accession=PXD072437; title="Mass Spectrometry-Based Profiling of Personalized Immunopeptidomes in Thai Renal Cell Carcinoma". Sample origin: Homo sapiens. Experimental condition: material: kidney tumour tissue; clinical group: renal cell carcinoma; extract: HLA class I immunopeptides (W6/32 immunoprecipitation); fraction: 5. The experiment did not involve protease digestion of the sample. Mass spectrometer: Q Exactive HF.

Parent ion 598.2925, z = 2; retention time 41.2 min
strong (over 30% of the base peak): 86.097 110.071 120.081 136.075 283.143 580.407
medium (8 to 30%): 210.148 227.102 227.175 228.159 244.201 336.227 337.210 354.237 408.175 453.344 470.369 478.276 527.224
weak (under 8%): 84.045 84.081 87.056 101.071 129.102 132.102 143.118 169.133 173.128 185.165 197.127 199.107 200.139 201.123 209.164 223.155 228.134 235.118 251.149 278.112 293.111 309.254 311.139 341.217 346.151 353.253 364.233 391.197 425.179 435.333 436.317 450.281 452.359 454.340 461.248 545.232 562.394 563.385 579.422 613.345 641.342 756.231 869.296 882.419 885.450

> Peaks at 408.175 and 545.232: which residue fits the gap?
The spacing of 137.057 matches histidine (H), whose residue mass is 137.059.

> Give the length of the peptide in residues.
The peptide has 9 residues.

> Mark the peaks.
120.081  F immonium
136.075  Y immonium
283.143  a2
110.071  H immonium
86.097  L/I immonium
227.175  LI internal
408.175  y3
527.224  y4-H2O
227.102  PE internal
478.276  NLIH internal
235.118  HP internal
311.139  b2
545.232  y4
228.134  NL internal
87.056  N immonium
278.112  YN internal
199.107  PE-CO internal
341.217  NLI internal
251.149  IH internal
364.233  LIH internal
885.450  b7
425.179  b3
293.111  y2-H2O
391.197  YNL internal
84.045  E-H2O immonium
200.139  NL-CO internal
223.155  IH-CO internal

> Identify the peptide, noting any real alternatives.
FYNLIHPEY [0.95]

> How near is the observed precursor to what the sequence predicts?
The mass error is -0.4 ppm, as the calculated m/z is 598.2928.

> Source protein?
Piezo-type mechanosensitive ion channel component 2 (PIEZO2, Q9H5I5), residues 2175 to 2183.